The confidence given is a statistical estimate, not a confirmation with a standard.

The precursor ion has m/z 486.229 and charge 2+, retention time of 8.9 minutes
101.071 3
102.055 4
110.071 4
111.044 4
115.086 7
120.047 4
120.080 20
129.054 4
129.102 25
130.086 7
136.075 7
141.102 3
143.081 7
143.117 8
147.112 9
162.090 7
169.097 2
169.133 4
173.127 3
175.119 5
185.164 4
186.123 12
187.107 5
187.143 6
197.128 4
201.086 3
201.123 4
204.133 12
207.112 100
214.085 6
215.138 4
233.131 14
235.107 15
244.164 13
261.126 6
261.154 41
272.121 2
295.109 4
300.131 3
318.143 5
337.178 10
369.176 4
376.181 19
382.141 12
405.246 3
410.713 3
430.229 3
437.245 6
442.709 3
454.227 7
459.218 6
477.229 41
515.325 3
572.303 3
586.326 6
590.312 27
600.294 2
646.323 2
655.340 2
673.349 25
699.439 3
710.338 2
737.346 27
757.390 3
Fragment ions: y1 147.11; y2 204.13; y3 376.18; y4 477.23; y5 590.31; y6 737.35; y6 2+ 369.18; y7 2+ 442.71; b2 235.11; b3 382.14; y1-H2O 129.10; y1-NH3 130.09; y2-H2O 186.12; y2-NH3 187.11; y4-H2O 459.22; y5-H2O 572.30; y6-CH4SO 673.35; y6-CH4SO 2+ 337.18; y7-CH4SO 2+ 410.71; b3-CH4SO 318.14; a2 207.11; prec-CH4SO 2+ 454.23; internal IT-CO 187.14; internal IT-H2O 197.13; internal IT 215.14; internal M(ox)I-CO 233.13; internal M(ox)I 261.13; internal FM(ox) 295.11; immonium F 120.08
Proposed peptides:
1. SFM(ox)ITD(cam)GK: likely, 75%
Observed mass: 970.443 Da

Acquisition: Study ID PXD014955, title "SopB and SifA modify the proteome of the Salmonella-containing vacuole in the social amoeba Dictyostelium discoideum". The study's record names Dictyostelium discoideum and Salmonella enterica subsp. enterica serovar Typhimurium str. 14028S. Experimental condition: fraction: gel slice 4. The digest was prepared with trypsin. Mass spectrometer Q Exactive, fragmentation HCD.